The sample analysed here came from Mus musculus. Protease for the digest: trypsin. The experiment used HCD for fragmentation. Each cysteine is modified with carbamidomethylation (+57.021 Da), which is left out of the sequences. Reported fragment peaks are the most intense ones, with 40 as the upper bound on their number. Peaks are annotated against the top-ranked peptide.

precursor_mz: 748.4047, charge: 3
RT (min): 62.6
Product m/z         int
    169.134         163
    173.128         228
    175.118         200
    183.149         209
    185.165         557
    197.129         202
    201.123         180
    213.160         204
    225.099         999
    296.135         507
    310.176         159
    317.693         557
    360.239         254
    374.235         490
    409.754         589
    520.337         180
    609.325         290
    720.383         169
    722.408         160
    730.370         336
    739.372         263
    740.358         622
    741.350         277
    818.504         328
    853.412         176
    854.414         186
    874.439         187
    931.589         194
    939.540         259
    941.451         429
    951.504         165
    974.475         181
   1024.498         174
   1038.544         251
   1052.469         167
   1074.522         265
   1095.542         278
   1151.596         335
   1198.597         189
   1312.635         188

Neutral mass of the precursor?
With 1.00728 as the proton mass, (m/z − 1.00728) × 3 = 2242.192 Da.

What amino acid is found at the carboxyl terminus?
The residue is lysine (K).

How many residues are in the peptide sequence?
It has 19 residues.

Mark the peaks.
310.176 (y2 +YK), 609.325 (y5 +ADL), 722.408 (y6 +L), 951.504 (y8 +TQ), 1038.544 (y9 +S), 1312.635 (y11 +NC), 520.337 (b4), 317.693 (b5++ +N), 374.235 (b6++ +L), 818.504 (b7 +A), 409.754 (b7++), 931.589 (b8 +L), 740.358 (y13-NH3++)

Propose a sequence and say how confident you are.
LRIHNLALNCSTQLADLYK (prob. 99%)

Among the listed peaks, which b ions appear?
b4, b5, b6, b7 and b8.

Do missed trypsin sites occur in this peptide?
1 altogether: after R2.

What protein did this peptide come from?
SEC24 homolog D, COPII coat complex component (Sec24d, Q6NXL1), residues 760 to 778.